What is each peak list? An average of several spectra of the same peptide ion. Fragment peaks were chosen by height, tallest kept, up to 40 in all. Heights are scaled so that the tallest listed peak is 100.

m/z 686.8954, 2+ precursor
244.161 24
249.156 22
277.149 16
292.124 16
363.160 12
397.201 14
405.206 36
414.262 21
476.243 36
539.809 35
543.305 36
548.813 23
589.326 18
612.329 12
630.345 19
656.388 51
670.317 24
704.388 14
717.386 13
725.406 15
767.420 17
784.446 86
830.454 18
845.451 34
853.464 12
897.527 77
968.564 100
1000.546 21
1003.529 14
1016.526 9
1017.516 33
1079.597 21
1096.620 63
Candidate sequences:
1) LYQALQLEGLPK	0.99
Formula: C64H105N15O18; Calculated mass: 1371.7762 Da; Intensity explained: 80%; Backbone bonds with an ion: 10 of 11; Order not shown by the fragments: P11-K12
Matched peaks: 244.16 (y2); 414.26 (y4); 543.31 (y5); 656.39 (y6); 784.45 (y7); 897.53 (y8); 968.56 (y9); 1096.62 (y10); 548.81 (y10²⁺); 630.35 (y11²⁺); 277.15 (b2); 405.21 (b3); 476.24 (b4); 589.33 (b5); 717.39 (b6); 1016.53 (b9); 767.42 (y7-NH3); 1079.60 (y10-NH3); 539.81 (y10-H2O²⁺); 249.16 (a2); 292.12 (int(YQ)); 363.16 (int(YQA)); 397.20 (int(EGLP))

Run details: The specimen is from Zea mays. Note that fragmentation was by CID.